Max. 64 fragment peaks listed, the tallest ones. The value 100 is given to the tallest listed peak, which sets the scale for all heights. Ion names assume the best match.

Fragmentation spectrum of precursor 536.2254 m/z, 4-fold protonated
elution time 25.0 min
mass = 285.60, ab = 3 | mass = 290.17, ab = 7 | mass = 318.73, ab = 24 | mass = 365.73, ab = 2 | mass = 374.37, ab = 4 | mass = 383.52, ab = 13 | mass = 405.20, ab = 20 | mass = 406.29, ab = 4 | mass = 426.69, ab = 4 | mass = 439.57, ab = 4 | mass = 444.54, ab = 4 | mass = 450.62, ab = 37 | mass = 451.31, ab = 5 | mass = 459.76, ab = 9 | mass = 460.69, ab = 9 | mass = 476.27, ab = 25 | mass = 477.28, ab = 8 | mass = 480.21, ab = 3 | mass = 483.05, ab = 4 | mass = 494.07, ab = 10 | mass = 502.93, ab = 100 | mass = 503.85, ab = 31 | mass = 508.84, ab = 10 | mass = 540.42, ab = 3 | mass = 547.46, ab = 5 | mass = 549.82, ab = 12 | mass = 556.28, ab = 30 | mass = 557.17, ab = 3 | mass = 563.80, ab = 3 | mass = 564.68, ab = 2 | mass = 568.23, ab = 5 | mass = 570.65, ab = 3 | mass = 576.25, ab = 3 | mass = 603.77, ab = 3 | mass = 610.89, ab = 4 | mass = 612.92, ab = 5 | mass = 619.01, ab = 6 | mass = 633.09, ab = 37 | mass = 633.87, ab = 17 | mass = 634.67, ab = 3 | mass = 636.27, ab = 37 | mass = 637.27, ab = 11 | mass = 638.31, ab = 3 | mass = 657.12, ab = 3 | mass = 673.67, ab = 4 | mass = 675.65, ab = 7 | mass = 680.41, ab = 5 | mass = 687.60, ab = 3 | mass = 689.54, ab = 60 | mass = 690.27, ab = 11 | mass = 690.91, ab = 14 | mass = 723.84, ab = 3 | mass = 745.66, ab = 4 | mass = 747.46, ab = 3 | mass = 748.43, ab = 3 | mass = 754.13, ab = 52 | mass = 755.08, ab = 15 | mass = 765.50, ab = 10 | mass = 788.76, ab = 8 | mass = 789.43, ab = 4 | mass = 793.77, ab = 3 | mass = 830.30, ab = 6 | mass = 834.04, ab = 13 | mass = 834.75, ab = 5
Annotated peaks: no assignments
Suggested sequence: no confident match
Precursor neutral mass: 2140.872 Da

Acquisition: The material is from Homo sapiens. The sample: material: blood plasma, immunodepleted of 14 abundant proteins. Cleaved with trypsin. How were the spectra acquired? On LTQ Orbitrap Elite, using CID. Fragment m/z values are accurate only to about 0.5.